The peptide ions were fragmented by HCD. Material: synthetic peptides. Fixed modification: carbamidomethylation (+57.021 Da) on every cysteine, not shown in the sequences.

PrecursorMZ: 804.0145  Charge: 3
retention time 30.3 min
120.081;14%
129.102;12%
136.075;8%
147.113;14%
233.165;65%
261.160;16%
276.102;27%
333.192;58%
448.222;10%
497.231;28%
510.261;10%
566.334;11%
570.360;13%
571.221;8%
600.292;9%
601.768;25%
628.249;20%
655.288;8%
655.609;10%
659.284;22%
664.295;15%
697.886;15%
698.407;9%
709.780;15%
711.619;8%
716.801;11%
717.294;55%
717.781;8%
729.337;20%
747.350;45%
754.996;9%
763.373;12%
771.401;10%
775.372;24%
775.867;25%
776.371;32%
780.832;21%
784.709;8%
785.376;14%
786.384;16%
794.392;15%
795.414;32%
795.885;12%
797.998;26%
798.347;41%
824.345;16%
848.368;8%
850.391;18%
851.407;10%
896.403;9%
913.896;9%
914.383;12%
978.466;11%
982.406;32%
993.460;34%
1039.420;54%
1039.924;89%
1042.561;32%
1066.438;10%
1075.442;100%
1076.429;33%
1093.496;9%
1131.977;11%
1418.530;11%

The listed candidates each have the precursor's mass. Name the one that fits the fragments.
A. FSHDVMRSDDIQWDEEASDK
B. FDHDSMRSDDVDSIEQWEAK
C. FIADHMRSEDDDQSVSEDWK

Answer: C, FIADHMRSEDDDQSVSEDWK. The matched b and y ions number 4 for A, 2 for B and 21 for C.

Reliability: very strong, 99%
Assigned peaks: 120.081 immonium F, 129.102 y(1)-H2O, 147.113 y(1), 233.165 a(2), 261.160 b(2), 333.192 y(2), 448.222 y(3), 601.768 b(10) 2+, 659.284 b(11) 2+, 664.295 y(5), 716.801 b(12) 2+, 717.294 y(18) 3+, 717.781 y(12)-H2O 2+, 754.996 y(19) 3+, 763.373 y(6), 780.832 b(13) 2+, 797.998 prec-H2O 3+, 798.347 prec-NH3 3+, 824.345 b(14) 2+, 848.368 y(14) 2+, 850.391 y(7), 913.896 y(15) 2+, 978.466 y(8), 982.406 y(16) 2+, 1039.420 b(18) 2+, 1039.924 y(17) 2+, 1066.438 y(18)-H2O 2+, 1075.442 y(18) 2+, 1093.496 y(9), 1131.977 y(19) 2+